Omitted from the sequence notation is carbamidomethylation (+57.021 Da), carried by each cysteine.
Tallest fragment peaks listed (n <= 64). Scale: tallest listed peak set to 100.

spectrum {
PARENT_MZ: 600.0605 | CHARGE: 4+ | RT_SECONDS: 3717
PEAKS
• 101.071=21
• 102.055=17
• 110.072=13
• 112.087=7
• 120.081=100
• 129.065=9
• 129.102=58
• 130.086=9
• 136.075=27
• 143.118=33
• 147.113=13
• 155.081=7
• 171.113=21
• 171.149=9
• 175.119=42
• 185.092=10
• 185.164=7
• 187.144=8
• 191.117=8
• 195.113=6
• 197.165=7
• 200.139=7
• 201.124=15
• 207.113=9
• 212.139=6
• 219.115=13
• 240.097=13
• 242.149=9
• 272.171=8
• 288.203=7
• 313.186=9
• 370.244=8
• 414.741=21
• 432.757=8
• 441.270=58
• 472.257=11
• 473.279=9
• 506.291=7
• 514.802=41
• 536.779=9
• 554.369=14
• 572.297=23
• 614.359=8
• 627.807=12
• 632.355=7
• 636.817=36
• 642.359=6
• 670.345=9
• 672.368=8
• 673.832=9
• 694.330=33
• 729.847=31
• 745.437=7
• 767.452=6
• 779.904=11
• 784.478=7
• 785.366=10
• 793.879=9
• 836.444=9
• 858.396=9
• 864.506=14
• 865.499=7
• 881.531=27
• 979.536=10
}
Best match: KIQALQQ(+0.98)QADEAEDRAQGLQR [possible, 60%] or KIQALQQQADEAEDRAQGLQR via the M+1 peak [unlikely, 20%] or KIQALQ(+0.98)QQADEAEDRAQGLQR [unlikely, 10%] or KIQALQQQ(+0.98)ADEAEDRAQGLQR [unlikely, 5%]
Precursor neutral mass: 2396.213 Da
What each peak is for the leading candidate:
immonium Q: 101.07
immonium E: 102.06
immonium R-NH3: 112.09
y1: 175.12
b4-H2O++: 212.14
int IQA: 313.19
b3: 370.24
y7++: 414.74
y8++: 472.26
y4: 473.28
y9++: 536.78
b5: 554.37
y10++: 572.30
b11++: 627.81
y11++: 636.82
y6: 672.37
y12++: 694.33
y13++: 729.85
b14++: 785.37
y14++: 793.88
y15++: 858.40

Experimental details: Organism(s): Homo sapiens. The sample: strain: HUVEC (primary human umbilical vein endothelial cells); material: endothelial cells; treatment: interleukin 1-beta; extract: nuclear protein fraction; method: label-free DDA, Q Exactive. Digest: trypsin. Acquired with HCD fragmentation.